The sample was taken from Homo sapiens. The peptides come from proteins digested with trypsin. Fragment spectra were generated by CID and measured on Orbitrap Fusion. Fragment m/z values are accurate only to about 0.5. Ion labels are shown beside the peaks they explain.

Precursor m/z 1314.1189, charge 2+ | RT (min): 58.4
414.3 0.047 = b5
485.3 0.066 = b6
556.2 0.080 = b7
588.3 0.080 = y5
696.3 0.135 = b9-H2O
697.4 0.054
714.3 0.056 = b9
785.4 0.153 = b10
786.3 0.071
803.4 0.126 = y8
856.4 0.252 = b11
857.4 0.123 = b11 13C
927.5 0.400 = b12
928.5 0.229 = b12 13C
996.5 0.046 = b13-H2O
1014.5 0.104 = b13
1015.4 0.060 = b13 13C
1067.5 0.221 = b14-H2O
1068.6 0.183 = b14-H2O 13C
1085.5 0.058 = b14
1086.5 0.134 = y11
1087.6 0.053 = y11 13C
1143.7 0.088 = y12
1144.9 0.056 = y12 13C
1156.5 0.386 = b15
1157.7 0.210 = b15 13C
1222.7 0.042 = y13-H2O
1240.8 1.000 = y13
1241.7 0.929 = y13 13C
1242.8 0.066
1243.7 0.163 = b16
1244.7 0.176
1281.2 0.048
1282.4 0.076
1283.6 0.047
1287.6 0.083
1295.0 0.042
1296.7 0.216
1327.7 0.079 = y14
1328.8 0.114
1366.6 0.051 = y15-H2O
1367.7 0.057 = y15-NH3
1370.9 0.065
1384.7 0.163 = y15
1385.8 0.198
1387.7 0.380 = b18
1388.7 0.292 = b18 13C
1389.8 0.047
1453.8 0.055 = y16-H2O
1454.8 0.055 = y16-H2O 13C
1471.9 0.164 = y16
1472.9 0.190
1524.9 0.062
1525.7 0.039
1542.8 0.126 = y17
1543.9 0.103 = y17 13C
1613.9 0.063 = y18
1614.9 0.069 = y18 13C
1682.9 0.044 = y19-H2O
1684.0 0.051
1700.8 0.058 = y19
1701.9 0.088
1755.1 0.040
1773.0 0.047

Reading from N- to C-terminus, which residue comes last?
The residue is arginine (R).

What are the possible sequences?
#1 [+42.0106]-AASAAAASAAAASAASGSPGPGEGSAGGEK[+42.0106]R	high, 99%

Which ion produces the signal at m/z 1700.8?
The peak at m/z 1700.8 belongs to y19, i.e. the last 19 residues (SAASGSPGPGEGSAGGEKR), charge 1+.